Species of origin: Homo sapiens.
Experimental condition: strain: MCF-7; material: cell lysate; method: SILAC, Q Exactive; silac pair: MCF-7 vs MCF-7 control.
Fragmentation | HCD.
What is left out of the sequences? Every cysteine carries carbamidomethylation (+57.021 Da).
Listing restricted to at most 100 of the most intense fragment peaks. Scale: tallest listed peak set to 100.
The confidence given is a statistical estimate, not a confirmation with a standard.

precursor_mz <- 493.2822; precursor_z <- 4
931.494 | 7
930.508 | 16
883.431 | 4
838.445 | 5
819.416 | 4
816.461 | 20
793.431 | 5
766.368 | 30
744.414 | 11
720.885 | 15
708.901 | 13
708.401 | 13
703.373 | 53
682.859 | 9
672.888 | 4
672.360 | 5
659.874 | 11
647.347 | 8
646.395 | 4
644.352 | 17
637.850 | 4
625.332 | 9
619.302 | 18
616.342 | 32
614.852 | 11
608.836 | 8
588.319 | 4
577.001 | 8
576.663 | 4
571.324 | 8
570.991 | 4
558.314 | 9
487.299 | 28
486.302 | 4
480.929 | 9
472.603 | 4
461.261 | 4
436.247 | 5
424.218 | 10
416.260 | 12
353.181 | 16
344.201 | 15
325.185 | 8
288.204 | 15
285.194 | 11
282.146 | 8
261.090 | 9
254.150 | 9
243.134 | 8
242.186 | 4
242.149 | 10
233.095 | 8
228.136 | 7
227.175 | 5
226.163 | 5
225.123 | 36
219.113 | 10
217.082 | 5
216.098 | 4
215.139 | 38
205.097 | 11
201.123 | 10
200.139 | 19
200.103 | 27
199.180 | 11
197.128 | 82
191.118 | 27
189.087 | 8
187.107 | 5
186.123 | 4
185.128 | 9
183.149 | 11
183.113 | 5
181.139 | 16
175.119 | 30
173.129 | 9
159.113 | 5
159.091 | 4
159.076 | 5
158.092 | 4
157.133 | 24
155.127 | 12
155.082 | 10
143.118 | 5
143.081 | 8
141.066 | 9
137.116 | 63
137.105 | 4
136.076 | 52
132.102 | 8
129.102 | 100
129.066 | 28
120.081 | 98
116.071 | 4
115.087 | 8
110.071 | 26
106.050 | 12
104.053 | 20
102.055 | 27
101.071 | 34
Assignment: ELGAALKATGKNLSEAQLR 99%
Modified residues: none; Chemical formula: C84H148N26O28; Theoretical neutral mass: 1969.0956 Da; Mass error: +2.1 ppm; Intensity explained: 32%; Bonds covered: 13 of 18; From protein: Calmodulin-like protein 5 (CALML5, Q9NZT1); Position in protein: 32-50; Observed mass: 1969.100 Da; Order taken from the database: E1-L2, G3-L6, G10-K11
Interpreted peaks:
* 175.119 = y1
* 288.204 = y2
* 416.260 = y3
* 487.299 = y4
* 616.342 = y5
* 703.373 = y6
* 816.461 = y7
* 930.508 = y8
* 558.314 = y10++
* 608.836 = y11++
* 644.352 = y12++
* 708.401 = y13++
* 472.603 = y13+++
* 576.663 = y17+++
* 243.134 = b2
* 158.092 = y1-NH3
* 225.123 = b2-H2O
* 282.146 = b3-H2O
* 353.181 = b4-H2O
* 424.218 = b5-H2O
* 102.055 = a1
* 215.139 = a2
* 200.103 = GAA internal
* 242.149 = LGA internal
* 101.071 = immonium Q
* 708.901 = y13++ iso1